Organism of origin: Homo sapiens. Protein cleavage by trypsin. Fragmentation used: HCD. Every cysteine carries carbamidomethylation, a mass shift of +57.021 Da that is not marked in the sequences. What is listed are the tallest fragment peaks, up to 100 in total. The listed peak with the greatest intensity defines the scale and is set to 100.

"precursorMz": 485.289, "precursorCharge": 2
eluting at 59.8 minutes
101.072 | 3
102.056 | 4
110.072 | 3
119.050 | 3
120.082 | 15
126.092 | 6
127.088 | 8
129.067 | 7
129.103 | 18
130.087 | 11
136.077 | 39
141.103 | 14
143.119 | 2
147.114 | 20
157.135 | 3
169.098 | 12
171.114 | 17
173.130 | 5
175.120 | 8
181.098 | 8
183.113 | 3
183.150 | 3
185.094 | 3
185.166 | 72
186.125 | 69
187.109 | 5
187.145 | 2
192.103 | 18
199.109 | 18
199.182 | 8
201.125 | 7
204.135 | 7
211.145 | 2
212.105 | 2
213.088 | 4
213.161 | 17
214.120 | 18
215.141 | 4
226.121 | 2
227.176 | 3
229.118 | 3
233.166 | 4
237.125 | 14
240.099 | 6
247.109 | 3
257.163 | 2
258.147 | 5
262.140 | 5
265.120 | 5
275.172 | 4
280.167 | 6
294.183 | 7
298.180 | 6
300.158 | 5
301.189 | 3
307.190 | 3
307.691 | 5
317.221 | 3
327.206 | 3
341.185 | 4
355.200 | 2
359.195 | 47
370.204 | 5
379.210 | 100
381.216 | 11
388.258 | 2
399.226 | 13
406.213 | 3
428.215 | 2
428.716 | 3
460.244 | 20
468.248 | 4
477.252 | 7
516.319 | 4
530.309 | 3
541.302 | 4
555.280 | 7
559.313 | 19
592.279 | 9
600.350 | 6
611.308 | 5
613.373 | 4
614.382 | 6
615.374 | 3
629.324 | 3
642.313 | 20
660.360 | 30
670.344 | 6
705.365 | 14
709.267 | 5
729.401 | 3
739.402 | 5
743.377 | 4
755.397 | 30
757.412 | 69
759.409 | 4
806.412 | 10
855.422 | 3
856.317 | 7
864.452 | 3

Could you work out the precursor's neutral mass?
By the relation M = (m/z − 1.00728) × 2, M is 968.563 Da.

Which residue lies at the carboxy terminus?
Lysine, symbol K.

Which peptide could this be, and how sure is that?
1. VIPTVTPDK | very high, 99%

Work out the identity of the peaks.
147.114 [y1+]; 262.140 [y2+]; 359.195 [y3+]; 460.244 [y4+]; 559.313 [y5+]; 660.360 [y6+]; 757.412 [y7+]; 379.210 [y7++]; 213.161 [b2+]; 129.103 [y1-H2O+]; 130.087 [y1-NH3+]; 341.185 [y3-H2O+]; 541.302 [y5-H2O+]; 739.402 [y7-H2O+]; 370.204 [y7-H2O++]; 185.166 [a2+]; 171.114 [internal PT-CO]; 173.130 [internal TV-CO]; 181.098 [internal PT-H2O]; 183.113 [internal TV-H2O]; 183.150 [internal IP-CO]; 185.094 [internal PD-CO]; 199.109 [internal PT]; 201.125 [internal TV]; 211.145 [internal IP]; 213.088 [internal PD]; 280.167 [internal PTV-H2O]; 298.180 [internal PTV]; 399.226 [internal PTVT]; 611.308 [internal PTVTPD]

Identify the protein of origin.
Zinc finger protein 318 (ZNF318, Q5VUA4), residues 837 to 845.